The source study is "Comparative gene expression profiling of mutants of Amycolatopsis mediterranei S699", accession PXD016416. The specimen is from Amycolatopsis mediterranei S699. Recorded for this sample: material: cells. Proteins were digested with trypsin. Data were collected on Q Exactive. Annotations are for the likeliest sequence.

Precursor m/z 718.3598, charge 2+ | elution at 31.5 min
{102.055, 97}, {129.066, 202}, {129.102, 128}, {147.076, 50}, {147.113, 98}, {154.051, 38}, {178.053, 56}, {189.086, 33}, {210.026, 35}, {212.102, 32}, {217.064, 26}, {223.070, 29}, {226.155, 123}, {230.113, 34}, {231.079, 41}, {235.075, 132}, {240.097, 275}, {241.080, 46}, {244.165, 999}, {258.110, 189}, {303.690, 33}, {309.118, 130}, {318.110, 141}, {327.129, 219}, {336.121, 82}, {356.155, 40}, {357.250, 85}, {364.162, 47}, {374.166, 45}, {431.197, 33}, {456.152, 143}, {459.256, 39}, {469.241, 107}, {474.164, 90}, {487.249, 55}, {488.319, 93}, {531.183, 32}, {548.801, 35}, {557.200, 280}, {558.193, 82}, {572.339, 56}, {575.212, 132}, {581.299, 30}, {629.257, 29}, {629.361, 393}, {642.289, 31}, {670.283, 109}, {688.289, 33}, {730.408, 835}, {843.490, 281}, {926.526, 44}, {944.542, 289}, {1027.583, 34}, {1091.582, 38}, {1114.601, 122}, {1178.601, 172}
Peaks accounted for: 102.055 a1; 129.102 y1-H2O; 147.113 y1; 217.064 internal SM[+15.9949]-H2O; 226.155 y2-H2O; 230.113 a2; 235.075 internal SM[+15.9949]; 240.097 b2-H2O; 241.080 b2-NH3; 244.165 y2; 258.110 b2; 318.110 internal SM[+15.9949]T-H2O; 327.129 b3-H2O; 336.121 internal SM[+15.9949]T; 357.250 y3; 474.164 b4-H2O; 572.339 y6; 575.212 b5-H2O; 581.299 y12-NH3++; 629.361 y7; 730.408 y8; 843.490 y9; 926.526 y10-H2O; 944.542 y10; 1027.583 y11-CH4SO; 1091.582 y11; 1178.601 y12
Candidate sequences:
1. EQSM[+15.9949]TITGGSALPK (99%)
Elemental formula: C59H102N16O23S
Precursor error: +1.8 ppm
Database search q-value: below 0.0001
Protein match: Chaperone protein DnaK (dnaK, A0A9R0P7W7)
Taxon: Amycolatopsis mediterranei
Observed mass: 1434.705 Da
Residues the ladder does not order: E1-Q2, G9-A11